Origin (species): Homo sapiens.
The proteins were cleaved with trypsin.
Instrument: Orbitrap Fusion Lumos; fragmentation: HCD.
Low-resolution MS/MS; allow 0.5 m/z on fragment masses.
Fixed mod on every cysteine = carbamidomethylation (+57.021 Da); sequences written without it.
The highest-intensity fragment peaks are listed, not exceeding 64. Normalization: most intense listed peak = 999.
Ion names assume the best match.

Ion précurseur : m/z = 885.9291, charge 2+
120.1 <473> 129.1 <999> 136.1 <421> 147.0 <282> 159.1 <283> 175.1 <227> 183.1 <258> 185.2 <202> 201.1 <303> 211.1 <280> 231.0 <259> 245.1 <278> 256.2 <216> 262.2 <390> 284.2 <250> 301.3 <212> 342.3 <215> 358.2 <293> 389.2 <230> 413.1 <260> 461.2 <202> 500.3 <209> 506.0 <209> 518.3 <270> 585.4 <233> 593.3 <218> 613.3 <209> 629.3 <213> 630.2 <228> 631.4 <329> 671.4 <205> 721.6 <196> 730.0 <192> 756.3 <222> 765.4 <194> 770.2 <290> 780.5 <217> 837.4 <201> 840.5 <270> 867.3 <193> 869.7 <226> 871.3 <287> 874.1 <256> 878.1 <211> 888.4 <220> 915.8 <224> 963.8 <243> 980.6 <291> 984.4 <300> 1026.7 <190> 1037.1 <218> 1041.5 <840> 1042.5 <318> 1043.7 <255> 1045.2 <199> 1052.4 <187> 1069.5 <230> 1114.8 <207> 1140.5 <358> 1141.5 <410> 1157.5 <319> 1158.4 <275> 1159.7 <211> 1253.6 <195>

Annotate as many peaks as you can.
y2 +KD at 262.2 | y5 +SLM at 593.3 | y6 +Y at 756.3 | y7 +D at 871.3 | y8 +I at 984.4 | y9 +G at 1041.5 | y10 +V at 1140.5 | y11 +L at 1253.6 | b2 +SS at 175.1 | b4 +VD at 389.2 | b5 +E at 518.3 | b6 +L at 631.4 | y2-NH3 at 245.1 | b3-H2O at 256.2 | b5-H2O at 500.3 | b6-H2O at 613.3 | a2 at 147.0 | imm. Y at 136.1 | y9 iso1 at 1042.5

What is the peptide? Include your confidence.
1. SSVDELVGIDYSLMKD, almost certain